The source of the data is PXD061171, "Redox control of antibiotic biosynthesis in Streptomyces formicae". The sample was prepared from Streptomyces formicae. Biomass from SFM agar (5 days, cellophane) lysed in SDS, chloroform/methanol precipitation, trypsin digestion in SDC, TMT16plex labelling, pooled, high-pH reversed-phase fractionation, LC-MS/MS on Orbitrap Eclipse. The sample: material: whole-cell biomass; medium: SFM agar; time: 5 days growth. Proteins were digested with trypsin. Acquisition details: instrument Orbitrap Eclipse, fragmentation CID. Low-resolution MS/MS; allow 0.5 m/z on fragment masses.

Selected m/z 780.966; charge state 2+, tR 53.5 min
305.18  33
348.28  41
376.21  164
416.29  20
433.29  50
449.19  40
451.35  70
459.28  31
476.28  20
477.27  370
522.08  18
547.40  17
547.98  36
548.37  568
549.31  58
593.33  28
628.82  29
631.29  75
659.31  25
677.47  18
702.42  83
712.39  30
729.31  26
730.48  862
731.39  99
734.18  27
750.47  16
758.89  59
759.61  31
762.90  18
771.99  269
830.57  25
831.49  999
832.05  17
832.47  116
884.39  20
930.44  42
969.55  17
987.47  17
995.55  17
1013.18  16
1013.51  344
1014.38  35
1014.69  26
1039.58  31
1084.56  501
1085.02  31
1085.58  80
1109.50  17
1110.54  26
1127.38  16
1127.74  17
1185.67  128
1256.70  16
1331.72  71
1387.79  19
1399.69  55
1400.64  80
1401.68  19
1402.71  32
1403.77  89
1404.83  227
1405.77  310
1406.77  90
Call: [+304.2071]-ATPGVPGEPK[+304.2071]
Match confidence: almost certain, 99%
Modifications: a TMTpro tag on the N-terminus and a TMTpro tag on K10
Chemical formula: C58[13C]14H119N13[15N]4O20
Calculated mass: 1559.9168 Da
Bond coverage: 7 of 9
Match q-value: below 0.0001
Measured neutral mass: 1559.917 Da
Residues whose order the peaks leave open: P3-G4, P6-G7
Annotation: 348.28 a1; 376.21 b1; 416.29 y5 2+; 433.29 y1-H2O; 449.19 a2; 451.35 y1; 459.28 b2-H2O; 477.27 b2; 548.37 y2; 549.31 y2 iso1; 593.33 y9 2+; 631.29 b4; 659.31 y3-H2O; 677.47 y3; 702.42 a5; 712.39 b5-H2O; 730.48 b5; 731.39 b5 iso1; 771.99 precursor-H2O 2+; 831.49 y5; 930.44 y6; 969.55 y7-H2O; 995.55 b8-H2O; 1013.51 b8; 1014.38 b8 iso1; 1084.56 y8; 1110.54 b9; 1185.67 y9